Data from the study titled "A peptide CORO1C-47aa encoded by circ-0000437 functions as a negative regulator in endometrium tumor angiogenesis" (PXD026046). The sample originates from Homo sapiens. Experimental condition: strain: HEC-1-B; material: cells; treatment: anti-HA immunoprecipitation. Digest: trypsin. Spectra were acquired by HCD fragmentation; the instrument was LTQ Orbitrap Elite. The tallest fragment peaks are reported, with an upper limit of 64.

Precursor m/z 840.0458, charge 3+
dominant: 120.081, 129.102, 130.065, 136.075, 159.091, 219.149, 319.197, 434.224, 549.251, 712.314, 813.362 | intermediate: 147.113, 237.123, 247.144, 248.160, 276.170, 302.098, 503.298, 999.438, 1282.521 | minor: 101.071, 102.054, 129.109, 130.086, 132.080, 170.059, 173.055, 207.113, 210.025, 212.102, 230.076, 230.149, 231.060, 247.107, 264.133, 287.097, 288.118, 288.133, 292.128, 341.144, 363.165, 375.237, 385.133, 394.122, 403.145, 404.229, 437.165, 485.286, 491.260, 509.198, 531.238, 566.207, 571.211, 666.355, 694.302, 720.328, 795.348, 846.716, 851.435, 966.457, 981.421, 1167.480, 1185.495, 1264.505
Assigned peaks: {"147.113": "y1", "248.160": "y2", "319.197": "y3", "434.224": "y4", "549.251": "y5", "712.314": "y6", "813.362": "y7", "999.438": "y8", "1185.495": "y10", "1282.521": "y11", "247.144": "b2", "375.237": "b3", "503.298": "b4", "666.355": "b5", "851.435": "b7", "966.457": "b8", "129.102": "y1-H2O", "130.086": "y1-NH3", "230.149": "y2-H2O", "531.238": "y5-H2O", "694.302": "y6-H2O", "795.348": "y7-H2O", "981.421": "y8-H2O", "1264.505": "y11-H2O", "485.286": "b4-H2O", "219.149": "a2", "230.076": "internal-ND", "231.060": "internal-DD", "264.133": "internal-QY-CO", "276.170": "internal-FK", "287.097": "internal-DNG", "288.118": "internal-DAT", "288.133": "internal-WT", "292.128": "internal-QY", "302.098": "internal-DDA", "363.165": "internal-QYA", "394.122": "internal-YDD", "403.145": "internal-DDAT", "404.229": "internal-FKQ", "491.260": "internal-KQYA", "101.071": "immonium Q", "102.054": "immonium E", "120.081": "immonium F", "136.075": "immonium Y", "159.091": "immonium W"}
Sequences that fit: {"VFKQYANDNGVD(-h2o)GEWTYDDATK": 0.80, "VFKQYANDNGVDGE(-h2o)WTYDDATK": 0.10}
The fragments leave the site open.
Protein match: Immunoglobulin G-binding protein G (spg, P06654) | Position in protein: 255-276 | Protein's organism: Streptococcus sp. | Observed mass: 2517.116 Da